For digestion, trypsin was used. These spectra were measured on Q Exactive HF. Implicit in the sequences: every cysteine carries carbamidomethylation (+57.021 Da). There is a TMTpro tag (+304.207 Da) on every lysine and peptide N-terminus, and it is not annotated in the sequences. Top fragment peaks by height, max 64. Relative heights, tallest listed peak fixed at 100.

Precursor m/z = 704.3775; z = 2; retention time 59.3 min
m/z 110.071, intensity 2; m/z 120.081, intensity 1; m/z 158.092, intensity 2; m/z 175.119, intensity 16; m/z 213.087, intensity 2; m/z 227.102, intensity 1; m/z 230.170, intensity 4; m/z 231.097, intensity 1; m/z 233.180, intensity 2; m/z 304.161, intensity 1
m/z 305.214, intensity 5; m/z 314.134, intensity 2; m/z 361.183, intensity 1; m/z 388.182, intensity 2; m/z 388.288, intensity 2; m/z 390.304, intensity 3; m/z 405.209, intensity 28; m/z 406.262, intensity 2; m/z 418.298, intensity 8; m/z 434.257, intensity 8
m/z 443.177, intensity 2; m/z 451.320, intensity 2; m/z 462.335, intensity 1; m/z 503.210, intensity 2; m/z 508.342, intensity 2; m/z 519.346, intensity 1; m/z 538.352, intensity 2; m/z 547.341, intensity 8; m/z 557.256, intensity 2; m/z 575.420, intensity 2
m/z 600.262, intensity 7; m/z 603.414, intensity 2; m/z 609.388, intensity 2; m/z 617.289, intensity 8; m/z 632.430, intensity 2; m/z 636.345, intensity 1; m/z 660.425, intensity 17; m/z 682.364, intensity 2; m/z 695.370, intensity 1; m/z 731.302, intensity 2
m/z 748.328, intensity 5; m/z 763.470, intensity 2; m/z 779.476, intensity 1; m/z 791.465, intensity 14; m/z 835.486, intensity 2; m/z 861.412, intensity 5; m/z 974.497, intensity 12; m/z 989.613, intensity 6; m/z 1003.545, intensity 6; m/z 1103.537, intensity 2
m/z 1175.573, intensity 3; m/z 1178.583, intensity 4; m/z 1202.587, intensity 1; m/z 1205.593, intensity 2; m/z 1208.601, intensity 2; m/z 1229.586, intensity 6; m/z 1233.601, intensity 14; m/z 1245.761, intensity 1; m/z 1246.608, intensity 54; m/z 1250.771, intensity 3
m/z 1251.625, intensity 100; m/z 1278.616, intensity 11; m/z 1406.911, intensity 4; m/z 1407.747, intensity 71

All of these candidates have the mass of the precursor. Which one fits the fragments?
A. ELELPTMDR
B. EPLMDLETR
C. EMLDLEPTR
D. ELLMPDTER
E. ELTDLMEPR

The answer is D. b and y ions matched: 5 for A, 5 for B, 3 for C, 12 for D and 5 for E.

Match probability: 99%
Identified fragments:
158.09 → y1-NH3
175.12 → y1
304.16 → y2
305.21 → cleaved tag
314.13 → int. PDT
388.18 → y3-NH3
405.21 → y3
406.26 → a1
434.26 → b1
443.18 → int. PDTE
503.21 → y4-NH3
519.35 → a2
547.34 → b2
600.26 → y5-NH3
617.29 → y5
632.43 → a3
660.43 → b3
695.37 → precursor-H2O^2+
731.30 → y6-NH3
748.33 → y6
763.47 → a4
791.47 → b4
861.41 → y7
974.50 → y8
1003.55 → b6
1407.75 → precursor